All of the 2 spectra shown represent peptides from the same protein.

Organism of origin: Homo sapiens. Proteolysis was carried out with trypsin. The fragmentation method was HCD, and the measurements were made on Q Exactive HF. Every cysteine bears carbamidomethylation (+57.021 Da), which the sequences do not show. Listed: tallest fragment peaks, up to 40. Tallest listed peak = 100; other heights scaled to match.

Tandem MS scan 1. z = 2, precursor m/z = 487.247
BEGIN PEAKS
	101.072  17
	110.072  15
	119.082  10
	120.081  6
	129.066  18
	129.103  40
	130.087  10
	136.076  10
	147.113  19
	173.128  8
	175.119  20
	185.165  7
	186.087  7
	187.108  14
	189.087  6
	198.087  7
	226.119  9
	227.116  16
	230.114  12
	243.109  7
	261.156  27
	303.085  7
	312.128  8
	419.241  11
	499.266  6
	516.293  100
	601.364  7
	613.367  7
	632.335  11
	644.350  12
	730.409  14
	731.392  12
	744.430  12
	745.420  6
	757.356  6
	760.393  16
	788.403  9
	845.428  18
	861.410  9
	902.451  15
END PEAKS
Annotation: 101.072 -> a2 | 120.081 -> immonium F | 129.066 -> b2 | 175.119 -> y1 | 186.087 -> b3 | 226.119 -> internal-QP | 243.109 -> b4 | 312.128 -> b5-H2O | 419.241 -> y3 | 499.266 -> y4-NH3 | 516.293 -> y4 | 644.350 -> y5 | 731.392 -> y6 | 788.403 -> y7 | 845.428 -> y8 | 902.451 -> y9
Likeliest peptide: AGGGSQPPFR (confidence 99%)

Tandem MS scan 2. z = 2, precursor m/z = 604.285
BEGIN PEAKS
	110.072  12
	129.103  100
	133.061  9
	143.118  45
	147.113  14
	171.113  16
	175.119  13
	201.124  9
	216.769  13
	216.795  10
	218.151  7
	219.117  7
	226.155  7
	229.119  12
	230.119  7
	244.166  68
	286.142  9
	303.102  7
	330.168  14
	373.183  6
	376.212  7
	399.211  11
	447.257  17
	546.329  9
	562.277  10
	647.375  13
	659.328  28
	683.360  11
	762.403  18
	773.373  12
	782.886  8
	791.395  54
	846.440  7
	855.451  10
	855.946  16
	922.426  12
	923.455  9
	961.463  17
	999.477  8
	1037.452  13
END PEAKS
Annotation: 129.103 -> y1-H2O | 143.118 -> a2 | 147.113 -> y1 | 171.113 -> b2 | 201.124 -> y2-NH3 | 218.151 -> y2 | 286.142 -> b3 | 447.257 -> y4 | 546.329 -> y5 | 647.375 -> y6 | 762.403 -> y7 | 922.426 -> y8 | 1037.452 -> y9
Likeliest peptide: GLDCDTVTQAK (confidence 99%)

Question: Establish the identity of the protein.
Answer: Plexin-A1 (PLXNA1, Q9UIW2).